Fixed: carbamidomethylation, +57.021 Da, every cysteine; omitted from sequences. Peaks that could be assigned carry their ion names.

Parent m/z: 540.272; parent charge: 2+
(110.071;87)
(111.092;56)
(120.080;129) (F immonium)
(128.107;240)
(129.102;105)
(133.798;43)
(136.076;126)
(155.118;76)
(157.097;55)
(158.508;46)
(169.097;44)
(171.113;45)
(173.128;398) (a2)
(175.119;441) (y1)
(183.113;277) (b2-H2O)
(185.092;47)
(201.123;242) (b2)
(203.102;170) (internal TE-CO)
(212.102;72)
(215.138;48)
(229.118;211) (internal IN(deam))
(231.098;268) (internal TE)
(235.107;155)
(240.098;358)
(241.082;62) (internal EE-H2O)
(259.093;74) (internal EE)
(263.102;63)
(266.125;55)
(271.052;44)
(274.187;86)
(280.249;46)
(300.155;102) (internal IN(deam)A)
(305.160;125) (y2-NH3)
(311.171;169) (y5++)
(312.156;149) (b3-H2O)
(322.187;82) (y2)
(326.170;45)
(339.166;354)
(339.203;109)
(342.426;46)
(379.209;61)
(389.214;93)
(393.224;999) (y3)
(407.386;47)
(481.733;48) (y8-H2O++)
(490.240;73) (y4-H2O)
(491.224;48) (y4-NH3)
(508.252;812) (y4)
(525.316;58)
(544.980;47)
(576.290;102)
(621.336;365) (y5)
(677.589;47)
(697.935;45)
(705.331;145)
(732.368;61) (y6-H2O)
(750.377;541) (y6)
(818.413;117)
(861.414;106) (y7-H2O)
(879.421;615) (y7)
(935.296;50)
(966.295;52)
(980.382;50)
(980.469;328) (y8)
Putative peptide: VTEEIN(deam)AFR
Assignment confidence: 99%
Elemental formula: C47H74N12O17; Theoretical neutral mass: 1078.5295 Da; Intensity explained: 67%; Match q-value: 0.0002; Measured neutral mass: 1078.529 Da

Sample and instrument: The proteins underwent trypsin digestion. Measurements were performed with Q Exactive as the instrument.